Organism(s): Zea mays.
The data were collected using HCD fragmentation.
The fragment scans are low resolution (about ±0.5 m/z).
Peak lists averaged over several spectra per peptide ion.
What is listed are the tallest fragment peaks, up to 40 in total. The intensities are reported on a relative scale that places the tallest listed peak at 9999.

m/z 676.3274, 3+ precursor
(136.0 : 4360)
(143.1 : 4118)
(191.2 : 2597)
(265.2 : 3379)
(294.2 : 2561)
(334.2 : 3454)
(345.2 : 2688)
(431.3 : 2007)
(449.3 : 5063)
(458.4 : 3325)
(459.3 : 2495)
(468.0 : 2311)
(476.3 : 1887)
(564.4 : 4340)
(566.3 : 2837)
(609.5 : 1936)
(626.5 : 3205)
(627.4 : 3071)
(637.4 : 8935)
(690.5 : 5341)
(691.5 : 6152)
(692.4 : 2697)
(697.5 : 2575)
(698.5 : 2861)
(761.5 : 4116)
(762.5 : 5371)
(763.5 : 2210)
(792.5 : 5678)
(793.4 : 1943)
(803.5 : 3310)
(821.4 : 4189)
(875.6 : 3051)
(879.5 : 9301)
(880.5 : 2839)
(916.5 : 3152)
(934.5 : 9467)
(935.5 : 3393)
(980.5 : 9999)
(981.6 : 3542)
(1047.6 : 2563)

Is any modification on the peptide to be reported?
Nope.

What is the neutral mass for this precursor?
The m/z less the proton mass (1.00728), all multiplied by 3, is 2025.960 Da.

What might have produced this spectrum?
DQANHAPSLLTSDLDSQSK (firm)

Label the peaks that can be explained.
y9+ (980.5), b9+ (934.5), y8+ (879.5), b6+ (637.4), y7+ (792.5), y4+ (449.3), y5+ (564.4), b8+ (821.4), y9+ M+1 (981.6), b9+ M+1 (935.5), b8-H2O+ (803.5), y8+ M+1 (880.5), b5+ (566.3), y3-NH3+ (345.2), b10+ (1047.6), b9++ (468.0), y4-H2O+ (431.3), y7+ M+1 (793.4), b12-H2O++ or a6+ (609.5)